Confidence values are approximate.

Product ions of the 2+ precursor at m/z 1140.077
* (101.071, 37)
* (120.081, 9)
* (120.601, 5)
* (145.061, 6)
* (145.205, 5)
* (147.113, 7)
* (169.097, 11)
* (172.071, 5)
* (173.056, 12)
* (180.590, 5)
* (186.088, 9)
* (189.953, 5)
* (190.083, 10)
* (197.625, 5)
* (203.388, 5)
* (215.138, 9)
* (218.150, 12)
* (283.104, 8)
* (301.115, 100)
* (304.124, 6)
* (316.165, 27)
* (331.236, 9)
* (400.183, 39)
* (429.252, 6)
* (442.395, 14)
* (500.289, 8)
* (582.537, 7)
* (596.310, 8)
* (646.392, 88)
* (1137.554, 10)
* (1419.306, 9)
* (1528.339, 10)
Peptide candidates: {"DGQVITLNMGIDFNDPAFIAK": 0.90}
PTMs: none | Formula: C102H159N25O32S | Bond coverage: 8 of 20 | Protein match: S-adenosyl-l-methionine hydroxide adenosyltransferase C-terminal domain-containing protein (HMPREF9195_00383, A0AA87TH62) | Location: 231-251 | Measured neutral mass: 2278.139 Da
Assignments:
* (101.071, 37) (imm. Q)
* (120.081, 9) (imm. F)
* (120.601, 5) (none)
* (145.061, 6) (a2)
* (145.205, 5) (none)
* (147.113, 7) (y1)
* (169.097, 11) (int PA)
* (172.071, 5) (none)
* (173.056, 12) (b2)
* (180.590, 5) (none)
* (186.088, 9) (int GQ)
* (189.953, 5) (none)
* (190.083, 10) (none)
* (197.625, 5) (none)
* (203.388, 5) (none)
* (215.138, 9) (int IT)
* (218.150, 12) (y2)
* (283.104, 8) (b3-18)
* (301.115, 100) (b3)
* (304.124, 6) (none)
* (316.165, 27) (int PAF)
* (331.236, 9) (y3)
* (400.183, 39) (b4)
* (429.252, 6) (int PAFI)
* (442.395, 14) (none)
* (500.289, 8) (int PAFIA)
* (582.537, 7) (none)
* (596.310, 8) (b6-18)
* (646.392, 88) (y6)
* (1137.554, 10) (y10)
* (1419.306, 9) (none)
* (1528.339, 10) (none)

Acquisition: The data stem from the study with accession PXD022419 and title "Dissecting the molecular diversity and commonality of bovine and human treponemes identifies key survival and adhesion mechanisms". Enzyme: trypsin. The spectra were recorded on Q Exactive.